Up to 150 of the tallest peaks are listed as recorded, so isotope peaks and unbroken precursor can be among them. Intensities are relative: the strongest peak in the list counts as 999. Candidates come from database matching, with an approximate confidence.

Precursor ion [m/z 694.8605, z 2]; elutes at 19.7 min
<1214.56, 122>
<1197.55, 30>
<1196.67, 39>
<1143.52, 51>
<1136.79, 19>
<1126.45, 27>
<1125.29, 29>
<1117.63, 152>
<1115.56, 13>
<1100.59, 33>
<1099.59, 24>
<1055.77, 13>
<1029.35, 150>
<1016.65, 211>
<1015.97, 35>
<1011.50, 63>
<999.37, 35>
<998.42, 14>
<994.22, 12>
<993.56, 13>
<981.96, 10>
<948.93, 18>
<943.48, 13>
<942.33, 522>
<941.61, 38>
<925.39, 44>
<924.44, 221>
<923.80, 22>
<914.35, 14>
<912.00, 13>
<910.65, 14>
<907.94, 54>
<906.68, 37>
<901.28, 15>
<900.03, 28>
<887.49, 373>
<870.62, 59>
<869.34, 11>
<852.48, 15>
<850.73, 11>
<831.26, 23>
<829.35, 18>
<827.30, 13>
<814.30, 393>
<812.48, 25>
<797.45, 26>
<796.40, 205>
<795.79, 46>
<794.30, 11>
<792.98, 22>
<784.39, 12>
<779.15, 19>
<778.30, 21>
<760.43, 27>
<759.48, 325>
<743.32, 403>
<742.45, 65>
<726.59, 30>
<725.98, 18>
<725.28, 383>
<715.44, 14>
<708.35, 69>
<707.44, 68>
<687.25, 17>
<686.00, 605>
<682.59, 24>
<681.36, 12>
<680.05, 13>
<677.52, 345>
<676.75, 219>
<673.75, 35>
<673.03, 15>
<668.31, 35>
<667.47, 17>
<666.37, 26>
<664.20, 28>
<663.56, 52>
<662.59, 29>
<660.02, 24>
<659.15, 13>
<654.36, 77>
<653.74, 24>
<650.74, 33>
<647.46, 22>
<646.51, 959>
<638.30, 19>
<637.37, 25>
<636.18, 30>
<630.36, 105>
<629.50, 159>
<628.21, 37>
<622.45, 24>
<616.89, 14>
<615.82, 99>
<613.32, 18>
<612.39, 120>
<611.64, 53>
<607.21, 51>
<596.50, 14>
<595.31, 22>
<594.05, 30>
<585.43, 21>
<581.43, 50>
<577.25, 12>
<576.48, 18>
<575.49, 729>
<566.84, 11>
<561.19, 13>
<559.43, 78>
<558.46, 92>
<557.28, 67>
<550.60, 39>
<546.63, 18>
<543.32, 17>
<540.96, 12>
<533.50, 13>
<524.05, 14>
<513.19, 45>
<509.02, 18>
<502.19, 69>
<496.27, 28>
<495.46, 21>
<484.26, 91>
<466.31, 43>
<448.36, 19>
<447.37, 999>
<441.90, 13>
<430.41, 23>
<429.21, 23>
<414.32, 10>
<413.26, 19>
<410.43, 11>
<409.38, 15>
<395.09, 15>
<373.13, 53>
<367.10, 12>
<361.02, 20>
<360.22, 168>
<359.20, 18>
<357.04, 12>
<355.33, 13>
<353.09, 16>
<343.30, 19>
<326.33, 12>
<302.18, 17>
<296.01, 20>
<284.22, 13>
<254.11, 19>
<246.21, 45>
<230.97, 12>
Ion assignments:
246.21 y2
360.22 y3
373.13 b4
429.21 y4-H2O
447.37 y4
448.36 y4 M+1
484.26 b5-H2O
502.19 b5
557.28 y5-H2O
558.46 y5-NH3
575.49 y5
576.48 y5 M+1
612.39 b6-H2O
615.82 y11^2+
646.51 y6
647.46 y6 M+1
686.00 precursor-H2O^2+
725.28 b7-H2O
742.45 y7-NH3
743.32 b7
759.48 y7
760.43 y7 M+1
796.40 b8-H2O
814.30 b8
887.49 y8
924.44 b9-H2O
942.33 b9
943.48 b9 M+1
1011.50 b10-H2O
1016.65 y9
1029.35 b10
1099.59 y10-H2O
1100.59 y10-NH3
1117.63 y10
1143.52 b11
1196.67 b12-H2O
1214.56 b12
Possible identities:
* ASLTEQLAQSNAR	confident
Molecular formula: C56H97N19O22; Calculated monoisotopic mass: 1387.7056 Da; Share of listed intensity explained: 70%; Neutral mass: 1387.706 Da; Termini: one end was not made by the enzyme

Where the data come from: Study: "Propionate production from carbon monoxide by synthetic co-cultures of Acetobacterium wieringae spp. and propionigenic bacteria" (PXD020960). Organisms in this study: Acetobacterium wieringae and Anaerotignum neopropionicum DSM 3847. The sample: strain: Acetobacterium wieringae strain JM + Anaerotignum neopropionicum DSM 3847; material: cell pellet; treatment: carbon monoxide with 20 mM acetate; medium: basal medium with 1 mM formate, 0.1 g/L yeast extract, 20 mM acetate, CO/N2/CO2 (50:30:20) headspace; time: day 4; extract: SDS lysate, in-gel trypsin digest; fraction: gel slice 2. Digested with trypsin. Fragmentation by CID; spectra measured on LTQ Orbitrap. Expect fragment mass errors of up to 0.5 m/z.